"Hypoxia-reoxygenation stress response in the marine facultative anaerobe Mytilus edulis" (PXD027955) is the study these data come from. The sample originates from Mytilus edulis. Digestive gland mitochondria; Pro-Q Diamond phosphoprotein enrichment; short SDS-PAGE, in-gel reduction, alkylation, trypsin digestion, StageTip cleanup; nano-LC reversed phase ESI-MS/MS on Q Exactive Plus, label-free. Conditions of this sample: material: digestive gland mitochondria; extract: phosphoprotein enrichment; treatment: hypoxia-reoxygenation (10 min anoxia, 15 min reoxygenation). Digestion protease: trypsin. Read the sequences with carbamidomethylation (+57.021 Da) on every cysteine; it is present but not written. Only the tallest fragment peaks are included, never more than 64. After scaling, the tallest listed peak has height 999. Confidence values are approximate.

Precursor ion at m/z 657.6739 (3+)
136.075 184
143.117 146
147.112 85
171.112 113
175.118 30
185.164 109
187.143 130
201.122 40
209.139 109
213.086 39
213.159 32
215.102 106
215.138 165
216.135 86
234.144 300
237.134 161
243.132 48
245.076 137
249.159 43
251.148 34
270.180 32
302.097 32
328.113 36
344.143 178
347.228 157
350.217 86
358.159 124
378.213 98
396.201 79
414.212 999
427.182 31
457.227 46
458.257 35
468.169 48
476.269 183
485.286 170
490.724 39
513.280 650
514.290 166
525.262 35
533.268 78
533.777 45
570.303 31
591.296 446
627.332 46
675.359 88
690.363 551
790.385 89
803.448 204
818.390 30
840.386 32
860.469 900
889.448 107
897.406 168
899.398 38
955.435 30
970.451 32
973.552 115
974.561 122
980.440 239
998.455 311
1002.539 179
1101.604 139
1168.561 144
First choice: YLHVPDDGTLGLVDEISK
Assignment confidence: confident
Alternative assignments: nothing close
Modifications: none
Intensity explained: 86%
Bonds covered: 13 of 17
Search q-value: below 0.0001
Marked peaks:
136.075	Imm-Y
143.117	internal LG-CO
147.112	y1
171.112	internal LG
185.164	internal LV-CO
187.143	internal TL-CO
201.122	internal IS
209.139	internal HV-CO
213.086	internal PD
213.159	internal LV
215.102	internal VD
215.138	internal TL
216.135	y2-H2O
234.144	y2
237.134	internal HV
243.132	internal EI
245.076	internal DE
249.159	a2
251.148	internal LH
270.180	internal GLV
328.113	internal PDD
344.143	internal VDE
347.228	y3
350.217	internal LHV
358.159	internal DEI
396.201	b3-H2O
414.212	b3
427.182	internal VPDD
457.227	internal LVDE
458.257	y4-H2O
476.269	y4
485.286	a4
490.724	b9-H2O^2
513.280	b4
591.296	y5
690.363	y6
803.448	y7
840.386	b7
860.469	y8
897.406	b8
973.552	y9
974.561	y9 M+1
980.440	b9-H2O
998.455	b9
1168.561	b11